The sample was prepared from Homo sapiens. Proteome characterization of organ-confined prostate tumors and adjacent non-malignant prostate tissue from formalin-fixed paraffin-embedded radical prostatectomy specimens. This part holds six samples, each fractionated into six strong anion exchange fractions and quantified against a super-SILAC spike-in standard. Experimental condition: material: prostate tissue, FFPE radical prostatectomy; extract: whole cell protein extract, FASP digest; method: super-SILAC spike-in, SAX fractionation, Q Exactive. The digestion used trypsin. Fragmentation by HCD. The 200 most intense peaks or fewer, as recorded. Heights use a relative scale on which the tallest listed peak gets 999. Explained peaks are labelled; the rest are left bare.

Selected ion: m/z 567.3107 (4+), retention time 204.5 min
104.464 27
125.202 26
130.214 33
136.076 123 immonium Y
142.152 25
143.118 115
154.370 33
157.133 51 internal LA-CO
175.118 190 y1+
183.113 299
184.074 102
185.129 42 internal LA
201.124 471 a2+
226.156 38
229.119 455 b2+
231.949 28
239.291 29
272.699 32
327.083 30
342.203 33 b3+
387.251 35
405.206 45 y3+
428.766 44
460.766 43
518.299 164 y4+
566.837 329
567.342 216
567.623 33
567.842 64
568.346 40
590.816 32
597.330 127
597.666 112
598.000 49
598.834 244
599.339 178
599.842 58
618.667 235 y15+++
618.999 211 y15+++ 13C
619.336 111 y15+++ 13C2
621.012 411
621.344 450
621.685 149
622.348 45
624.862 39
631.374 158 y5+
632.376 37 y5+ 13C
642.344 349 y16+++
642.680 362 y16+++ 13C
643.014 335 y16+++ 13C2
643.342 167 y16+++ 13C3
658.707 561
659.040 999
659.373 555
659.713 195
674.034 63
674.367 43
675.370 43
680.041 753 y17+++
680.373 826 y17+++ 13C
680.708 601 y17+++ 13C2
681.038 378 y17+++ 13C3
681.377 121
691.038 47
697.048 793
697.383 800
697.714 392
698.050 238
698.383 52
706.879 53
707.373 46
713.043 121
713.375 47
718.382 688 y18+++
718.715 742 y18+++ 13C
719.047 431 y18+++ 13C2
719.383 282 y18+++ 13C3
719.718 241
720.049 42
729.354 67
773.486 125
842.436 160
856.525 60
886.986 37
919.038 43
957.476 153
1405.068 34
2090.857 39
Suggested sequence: LDLAGRELTDYLM(ox)KILTER
Probability correct: 90%
Could also be: -
Modifications: oxidation on M13
Theoretical neutral mass: 2265.2039 Da
Explained intensity: 46%
Backbone bonds with an ion: 8 of 18
Observed mass: 2265.214 Da
Residues whose order the peaks leave open: G5-K14, T17-E18